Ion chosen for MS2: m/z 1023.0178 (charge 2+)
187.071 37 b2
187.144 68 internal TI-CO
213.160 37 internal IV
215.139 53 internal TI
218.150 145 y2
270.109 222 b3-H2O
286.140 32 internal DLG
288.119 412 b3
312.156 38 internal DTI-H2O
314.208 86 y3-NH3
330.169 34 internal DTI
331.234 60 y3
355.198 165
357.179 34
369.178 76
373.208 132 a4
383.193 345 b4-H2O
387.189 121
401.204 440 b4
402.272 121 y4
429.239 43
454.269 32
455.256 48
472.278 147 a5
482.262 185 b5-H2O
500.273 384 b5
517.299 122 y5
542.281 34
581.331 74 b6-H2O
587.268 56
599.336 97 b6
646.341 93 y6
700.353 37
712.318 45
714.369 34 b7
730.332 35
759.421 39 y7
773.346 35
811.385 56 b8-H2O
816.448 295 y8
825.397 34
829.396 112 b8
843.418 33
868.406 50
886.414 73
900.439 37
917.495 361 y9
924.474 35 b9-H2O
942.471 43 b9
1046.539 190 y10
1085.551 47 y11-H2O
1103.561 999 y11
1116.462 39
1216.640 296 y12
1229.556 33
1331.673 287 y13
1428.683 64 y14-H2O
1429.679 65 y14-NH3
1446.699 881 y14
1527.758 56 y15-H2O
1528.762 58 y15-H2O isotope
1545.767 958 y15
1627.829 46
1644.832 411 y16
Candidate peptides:
1. ADTIVVDDLGETGLEDAIAK, confident
Modifications: none | Chemical formula: C87H145N21O35 | Calculated mass: 2044.0212 Da | Error: -0.1 ppm | Measured neutral mass: 2044.021 Da | Cleavage: one end was not made by the enzyme | Order not fixed by the main ion series: A1-D2, A19-K20

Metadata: Sample source (organism): Ferrimicrobium acidiphilum DSM 19497. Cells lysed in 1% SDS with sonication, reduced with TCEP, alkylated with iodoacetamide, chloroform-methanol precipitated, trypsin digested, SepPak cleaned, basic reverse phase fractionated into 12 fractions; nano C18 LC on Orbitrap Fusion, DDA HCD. Sample conditions: strain: DSM 19497; material: cells. Cleaved with trypsin. Instrument: Orbitrap Fusion (fragmentation by HCD).